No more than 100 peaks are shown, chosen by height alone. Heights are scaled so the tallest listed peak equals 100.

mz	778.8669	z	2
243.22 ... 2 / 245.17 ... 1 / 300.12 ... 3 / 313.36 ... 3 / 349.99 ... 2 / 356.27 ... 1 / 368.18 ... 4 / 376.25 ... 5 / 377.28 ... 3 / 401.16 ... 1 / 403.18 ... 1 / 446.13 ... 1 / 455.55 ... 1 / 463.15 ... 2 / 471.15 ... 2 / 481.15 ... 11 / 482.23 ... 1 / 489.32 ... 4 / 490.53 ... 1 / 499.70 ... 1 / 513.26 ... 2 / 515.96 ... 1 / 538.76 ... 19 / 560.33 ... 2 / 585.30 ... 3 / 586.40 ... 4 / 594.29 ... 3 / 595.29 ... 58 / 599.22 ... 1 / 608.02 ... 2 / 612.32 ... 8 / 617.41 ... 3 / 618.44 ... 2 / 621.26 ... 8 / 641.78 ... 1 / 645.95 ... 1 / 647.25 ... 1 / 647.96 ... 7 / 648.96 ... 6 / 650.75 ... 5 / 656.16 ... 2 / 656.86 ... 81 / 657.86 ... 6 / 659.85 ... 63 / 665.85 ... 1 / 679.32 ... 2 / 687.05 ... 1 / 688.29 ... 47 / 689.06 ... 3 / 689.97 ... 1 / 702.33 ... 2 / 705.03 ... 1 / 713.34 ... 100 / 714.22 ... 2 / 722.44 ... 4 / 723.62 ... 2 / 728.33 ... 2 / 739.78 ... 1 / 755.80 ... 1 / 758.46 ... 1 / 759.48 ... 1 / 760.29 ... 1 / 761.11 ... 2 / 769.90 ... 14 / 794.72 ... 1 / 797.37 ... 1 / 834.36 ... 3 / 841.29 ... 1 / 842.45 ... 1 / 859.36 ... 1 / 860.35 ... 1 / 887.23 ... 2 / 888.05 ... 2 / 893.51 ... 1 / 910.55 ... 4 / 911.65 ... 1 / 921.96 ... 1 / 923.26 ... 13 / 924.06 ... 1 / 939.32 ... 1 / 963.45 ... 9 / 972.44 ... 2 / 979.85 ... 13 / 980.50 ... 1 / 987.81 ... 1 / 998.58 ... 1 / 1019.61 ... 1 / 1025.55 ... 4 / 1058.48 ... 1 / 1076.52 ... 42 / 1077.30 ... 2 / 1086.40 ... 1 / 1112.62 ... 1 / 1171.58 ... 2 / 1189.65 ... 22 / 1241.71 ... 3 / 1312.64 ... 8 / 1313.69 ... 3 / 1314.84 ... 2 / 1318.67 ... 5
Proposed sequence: (tmt)-SWDSEEILEGY
Assignment confidence: 90%
Close rivals: none found
Modifications: a TMT 6/10/11-plex tag on the N-terminus; Molecular formula: C67[13C]4H102N13[15N]O25; Precursor error: -3.4 ppm; Matched intensity: 16%; Neutral mass: 1555.719 Da; Peptide ends: one end was not made by the enzyme
Ions assigned: {"368.18": "y3", "481.15": "y4", "482.23": "y4 M+1", "594.29": "y5", "769.90": "prec-H2O++", "963.45": "b6", "1076.52": "b7", "1171.58": "b8-H2O", "1189.65": "b8", "1318.67": "b9"}

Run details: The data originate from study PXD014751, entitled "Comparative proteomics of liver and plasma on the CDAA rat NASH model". Organism: Rattus norvegicus. Recorded for this sample: strain: Han Wistar (RjHan:WI); time: 12 weeks on diet; diet: CDAA and CSAA animals mixed in one TMT plex. Peptides were produced with trypsin as the protease. Recorded with CID fragmentation (instrument: Orbitrap Fusion Lumos). Expect fragment mass errors of up to 0.5 m/z.